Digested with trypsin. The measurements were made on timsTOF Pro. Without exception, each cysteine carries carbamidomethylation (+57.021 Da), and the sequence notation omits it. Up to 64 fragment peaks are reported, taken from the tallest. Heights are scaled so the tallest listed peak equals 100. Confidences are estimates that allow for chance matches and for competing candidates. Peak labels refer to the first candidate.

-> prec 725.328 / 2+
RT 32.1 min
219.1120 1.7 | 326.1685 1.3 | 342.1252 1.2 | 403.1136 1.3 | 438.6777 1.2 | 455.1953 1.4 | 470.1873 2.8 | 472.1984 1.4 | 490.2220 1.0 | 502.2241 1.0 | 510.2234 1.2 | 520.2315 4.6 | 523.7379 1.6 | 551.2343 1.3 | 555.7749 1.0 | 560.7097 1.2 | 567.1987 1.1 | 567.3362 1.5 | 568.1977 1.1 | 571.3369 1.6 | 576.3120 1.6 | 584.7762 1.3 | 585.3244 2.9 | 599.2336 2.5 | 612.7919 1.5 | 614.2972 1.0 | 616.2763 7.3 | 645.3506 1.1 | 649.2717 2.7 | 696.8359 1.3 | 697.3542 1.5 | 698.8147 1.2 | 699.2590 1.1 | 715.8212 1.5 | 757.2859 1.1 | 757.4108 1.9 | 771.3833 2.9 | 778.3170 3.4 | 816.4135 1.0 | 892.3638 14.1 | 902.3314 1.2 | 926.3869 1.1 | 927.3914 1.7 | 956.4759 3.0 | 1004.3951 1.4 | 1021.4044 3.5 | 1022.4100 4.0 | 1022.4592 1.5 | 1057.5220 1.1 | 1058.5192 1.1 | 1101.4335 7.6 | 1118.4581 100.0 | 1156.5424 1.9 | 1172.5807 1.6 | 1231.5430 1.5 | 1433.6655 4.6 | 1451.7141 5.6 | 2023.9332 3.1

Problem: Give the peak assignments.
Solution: 219.1120 -> b2; 470.1873 -> int PENE; 502.2241 -> y4-H2O; 520.2315 -> y4; 599.2336 -> int PENEE; 616.2763 -> y10 2+; 649.2717 -> y5; 778.3170 -> y6; 892.3638 -> y7; 1021.4044 -> y8; 1022.4100 -> y8 M+1; 1101.4335 -> y9-NH3; 1118.4581 -> y9; 1231.5430 -> y10

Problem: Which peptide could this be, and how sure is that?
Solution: AFIPENEEEESR
Assignment confidence: 0.99

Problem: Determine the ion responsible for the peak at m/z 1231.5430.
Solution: m/z 1231.5430: y10, the last 10 residues (IPENEEEESR), charge 1+.

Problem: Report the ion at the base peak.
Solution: m/z 1118.4581 = y9; the last 9 residues (PENEEEESR), charge 1+.

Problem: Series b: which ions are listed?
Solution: b2.